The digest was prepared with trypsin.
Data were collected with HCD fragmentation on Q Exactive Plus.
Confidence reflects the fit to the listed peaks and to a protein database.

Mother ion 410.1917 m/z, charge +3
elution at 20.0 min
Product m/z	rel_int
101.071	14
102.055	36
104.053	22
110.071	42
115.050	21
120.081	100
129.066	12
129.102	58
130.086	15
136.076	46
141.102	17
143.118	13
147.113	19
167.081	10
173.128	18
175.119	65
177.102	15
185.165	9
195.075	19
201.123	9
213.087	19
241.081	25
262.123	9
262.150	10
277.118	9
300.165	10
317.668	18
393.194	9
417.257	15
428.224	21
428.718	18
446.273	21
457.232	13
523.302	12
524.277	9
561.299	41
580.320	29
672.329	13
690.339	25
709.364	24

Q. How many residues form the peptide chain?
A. Residue count: 9.

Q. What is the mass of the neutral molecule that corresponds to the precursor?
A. (m/z − 1.00728) × 3 = 1227.553 Da.

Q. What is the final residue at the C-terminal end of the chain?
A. It is arginine (R).

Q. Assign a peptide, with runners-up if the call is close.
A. EEGGFEYK[GG]R
Reliability: near certain

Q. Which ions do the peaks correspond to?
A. 120.081 (F immonium), 175.119 (y1), 136.076 (Y immonium), 102.055 (a1), 580.320 (y3), 241.081 (b2-18), 709.364 (y4), 115.050 (internal GG), 428.718 (y5^2+), 417.257 (y2), 457.232 (y6^2+), 277.118 (internal FE)

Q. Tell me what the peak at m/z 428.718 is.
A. m/z: 428.718 | Ion: y5^2+ | Description: the last 5 residues (FEYKR), charge 2+

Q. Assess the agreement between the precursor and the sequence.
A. +1.0 ppm, based on a calculated m/z of 410.1913.